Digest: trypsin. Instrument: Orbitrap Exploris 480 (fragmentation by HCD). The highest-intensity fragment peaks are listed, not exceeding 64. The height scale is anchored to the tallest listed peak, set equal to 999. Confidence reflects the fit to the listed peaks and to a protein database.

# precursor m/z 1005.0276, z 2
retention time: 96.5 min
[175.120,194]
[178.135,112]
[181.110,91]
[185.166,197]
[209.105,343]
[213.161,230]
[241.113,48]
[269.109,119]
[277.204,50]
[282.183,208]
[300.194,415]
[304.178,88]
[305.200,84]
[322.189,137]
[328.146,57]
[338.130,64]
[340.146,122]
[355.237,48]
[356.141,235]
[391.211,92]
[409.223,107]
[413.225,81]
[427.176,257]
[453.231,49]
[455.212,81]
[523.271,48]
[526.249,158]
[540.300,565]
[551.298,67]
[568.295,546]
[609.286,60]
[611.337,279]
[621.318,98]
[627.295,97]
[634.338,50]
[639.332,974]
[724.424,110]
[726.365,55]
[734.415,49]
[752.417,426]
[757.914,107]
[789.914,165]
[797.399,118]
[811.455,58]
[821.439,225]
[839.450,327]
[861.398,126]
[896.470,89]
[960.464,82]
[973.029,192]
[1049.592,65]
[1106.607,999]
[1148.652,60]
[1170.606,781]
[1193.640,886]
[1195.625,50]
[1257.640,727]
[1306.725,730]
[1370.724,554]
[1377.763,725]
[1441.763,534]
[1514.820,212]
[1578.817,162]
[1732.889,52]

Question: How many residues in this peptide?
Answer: It has 17 residues.

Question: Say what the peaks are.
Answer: [(175.120, "y1"), (181.110, "int. HA-CO"), (185.166, "a2"), (209.105, "int. HA"), (213.161, "b2"), (241.113, "int. MH-CO"), (269.109, "int. MH"), (282.183, "b3-H2O"), (300.194, "b3"), (322.189, "int. HAL"), (338.130, "int. SMH-H2O"), (340.146, "int. MHA"), (356.141, "int. SMH"), (409.223, "int. HALS"), (413.225, "b4-H2O"), (427.176, "int. SMHA"), (453.231, "int. MHAL"), (455.212, "int. VSMH"), (540.300, "a5"), (551.298, "y4"), (568.295, "b5"), (611.337, "a6"), (621.318, "b6-H2O"), (634.338, "y5-CH4SO"), (639.332, "b6"), (724.424, "a7"), (752.417, "b7"), (757.914, "y13-CH4SO++"), (789.914, "y13++"), (797.399, "y6-CH4SO"), (811.455, "a8"), (821.439, "b8-H2O"), (839.450, "b8"), (861.398, "y6"), (896.470, "y7-CH4SO"), (960.464, "y7"), (973.029, "precursor-CH4SO++"), (1049.592, "b10"), (1106.607, "y9-CH4SO"), (1148.652, "b11"), (1170.606, "y9"), (1193.640, "y10-CH4SO"), (1257.640, "y10"), (1306.725, "y11-CH4SO"), (1370.724, "y11"), (1377.763, "y12-CH4SO"), (1441.763, "y12"), (1514.820, "y13-CH4SO"), (1578.817, "y13"), (1732.889, "y15-CH4SO")]

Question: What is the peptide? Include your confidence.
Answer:
#1 IVSMHALSPIVYM[Oxidation]NYVR	0.99

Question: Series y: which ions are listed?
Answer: y1, y4, y6, y7, y9, y10, y11, y12 and y13.

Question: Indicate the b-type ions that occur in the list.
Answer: b2, b3, b5, b6, b7, b8, b10 and b11.

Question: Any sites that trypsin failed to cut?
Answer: Zero missed sites.

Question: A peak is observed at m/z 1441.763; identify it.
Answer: Assignment for m/z 1441.763: y12, i.e. the last 12 residues (ALSPIVYMNYVR), charge 1+.